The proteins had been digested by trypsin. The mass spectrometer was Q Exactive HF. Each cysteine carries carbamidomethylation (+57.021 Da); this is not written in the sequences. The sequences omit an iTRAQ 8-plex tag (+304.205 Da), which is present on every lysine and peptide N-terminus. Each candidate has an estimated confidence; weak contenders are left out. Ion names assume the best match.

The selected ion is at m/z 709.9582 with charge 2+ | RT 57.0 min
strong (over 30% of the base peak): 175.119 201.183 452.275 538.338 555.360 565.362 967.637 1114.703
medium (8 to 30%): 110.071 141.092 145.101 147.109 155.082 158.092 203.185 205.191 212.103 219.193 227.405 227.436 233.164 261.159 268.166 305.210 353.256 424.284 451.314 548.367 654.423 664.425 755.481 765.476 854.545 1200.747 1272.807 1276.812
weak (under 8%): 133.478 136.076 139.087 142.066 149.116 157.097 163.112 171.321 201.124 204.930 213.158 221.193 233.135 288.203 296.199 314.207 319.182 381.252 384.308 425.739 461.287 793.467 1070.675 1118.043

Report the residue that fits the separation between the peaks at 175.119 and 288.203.
The step is 113.084; leucine or isoleucine (L/I) has residue mass 113.084 and matches it.

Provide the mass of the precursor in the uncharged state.
1417.902 Da. Working: subtract the proton mass 1.00728 from the m/z, then multiply by 2.

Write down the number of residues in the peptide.
Peptide length = 10 residues.

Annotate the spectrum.
175.119 is y1; 288.203 is y2; 555.360 is y5; 654.423 is y6; 755.481 is y7; 854.545 is y8; 967.637 is y9; 452.275 is b1; 565.362 is b2; 664.425 is b3; 765.476 is b4; 158.092 is y1-NH3; 538.338 is y5-NH3; 424.284 is a1; 268.166 is internal PGI; 314.207 is internal LVT; 381.252 is internal PGII; 305.210 is intact tag

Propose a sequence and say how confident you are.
{"FLVTVPGIIR": "secure"}